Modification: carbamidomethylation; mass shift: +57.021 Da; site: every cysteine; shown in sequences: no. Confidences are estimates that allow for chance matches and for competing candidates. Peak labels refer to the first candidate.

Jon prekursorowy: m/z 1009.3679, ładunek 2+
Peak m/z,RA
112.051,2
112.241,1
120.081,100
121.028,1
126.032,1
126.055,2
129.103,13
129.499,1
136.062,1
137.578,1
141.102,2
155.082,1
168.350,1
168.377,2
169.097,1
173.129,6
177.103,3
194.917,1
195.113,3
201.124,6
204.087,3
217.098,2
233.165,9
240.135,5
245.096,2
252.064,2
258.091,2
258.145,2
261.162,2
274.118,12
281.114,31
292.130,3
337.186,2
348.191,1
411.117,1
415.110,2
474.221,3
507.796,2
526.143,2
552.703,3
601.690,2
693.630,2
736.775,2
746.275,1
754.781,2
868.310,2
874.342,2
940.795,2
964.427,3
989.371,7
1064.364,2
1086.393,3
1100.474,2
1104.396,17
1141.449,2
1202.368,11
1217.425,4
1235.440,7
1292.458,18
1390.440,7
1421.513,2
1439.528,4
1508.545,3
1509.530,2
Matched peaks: 281.114 is y2 +FD | 258.145 is b2 +KE | 474.221 is b4 +SE | 1202.368 is b10 | 601.690 is b10 2+ | 1390.440 is b12 +MG | 240.135 is b2-H2O | 874.342 is b8-H3PO4 | 989.371 is b9-H3PO4 | 1104.396 is b10-H3PO4 | 552.703 is b10-H3PO4 2+ | 1235.440 is b11-H3PO4 | 1292.458 is b12-H3PO4 | 1439.528 is b13-H3PO4 | 173.129 is int SL-CO | 201.124 is int SL | 233.165 is int LF-CO | 261.162 is int LF | 274.118 is int GFS-H2O | 292.130 is int GFS | 348.191 is int FSL | 120.081 is imm(F)
What it could be:
#1 KESES[Phospho]ESDDDMGFSLFD - about even
#2 KESESES[Phospho]DDDMGFSLFD - about even
Same sequence; the site is what is uncertain.
Species: Exaiptasia diaphana

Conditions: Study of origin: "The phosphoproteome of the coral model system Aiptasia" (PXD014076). Species sampled: Exaiptasia diaphana. The sample: material: whole anemones; extract: TiO2 phosphopeptide enrichment after high pH fractionation. The digestion used trypsin. The peak lists were processed by MaxQuant, which moves fragments of known charge to their 1+ m/z.